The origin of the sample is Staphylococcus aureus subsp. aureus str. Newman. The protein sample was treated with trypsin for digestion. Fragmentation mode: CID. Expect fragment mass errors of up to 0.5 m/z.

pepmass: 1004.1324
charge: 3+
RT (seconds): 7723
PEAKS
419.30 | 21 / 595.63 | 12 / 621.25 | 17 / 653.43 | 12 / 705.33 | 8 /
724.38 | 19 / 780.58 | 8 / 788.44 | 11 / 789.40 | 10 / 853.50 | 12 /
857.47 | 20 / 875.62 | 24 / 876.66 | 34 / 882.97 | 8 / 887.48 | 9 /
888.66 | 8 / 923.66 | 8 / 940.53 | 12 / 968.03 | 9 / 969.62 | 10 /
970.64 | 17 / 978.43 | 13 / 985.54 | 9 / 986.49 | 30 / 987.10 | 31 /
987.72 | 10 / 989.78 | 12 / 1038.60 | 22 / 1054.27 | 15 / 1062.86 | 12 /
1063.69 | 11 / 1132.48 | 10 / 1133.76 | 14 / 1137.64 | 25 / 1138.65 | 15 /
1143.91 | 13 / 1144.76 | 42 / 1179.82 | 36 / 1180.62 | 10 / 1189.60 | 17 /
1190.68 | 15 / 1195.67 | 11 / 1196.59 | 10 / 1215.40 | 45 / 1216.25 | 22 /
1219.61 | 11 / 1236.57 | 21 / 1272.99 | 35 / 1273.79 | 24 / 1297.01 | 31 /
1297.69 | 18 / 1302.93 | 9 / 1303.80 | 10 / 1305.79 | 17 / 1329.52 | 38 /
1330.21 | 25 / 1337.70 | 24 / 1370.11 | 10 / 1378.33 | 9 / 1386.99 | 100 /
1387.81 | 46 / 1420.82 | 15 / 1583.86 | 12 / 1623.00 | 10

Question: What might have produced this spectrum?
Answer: THDLDAAYQC(cam)YIEQLGFQHVSDFPR
Confidence: 99%
Lower-ranked matches: none

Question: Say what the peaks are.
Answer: y3 = 419.30 | y5 = 621.25 | b6 = 653.43 | b7 = 724.38 | y13 2+ = 780.58 | y7 = 857.47 | b8 = 887.48 | y24 3+ = 970.64 | y8 = 985.54 | y17 2+ = 1062.86 | y9 = 1132.48 | y19 2+ = 1179.82 | y10 = 1189.60 | y10 M+1 = 1190.68 | b20 2+ = 1195.67 | y20 2+ = 1215.40 | y21 2+ = 1272.99 | b22 2+ = 1297.01 | y22 2+ = 1329.52 | b23 2+ = 1370.11 | y23 2+ = 1386.99

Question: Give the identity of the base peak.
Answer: The annotation at m/z 1386.99 is y23 2+, which stands for the last 23 residues (DLDAAYQCYIEQLGFQHVSDFPR), charge 2+.

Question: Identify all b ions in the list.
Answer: b6, b7, b8, b20, b22 and b23.

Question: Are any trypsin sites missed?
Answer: No.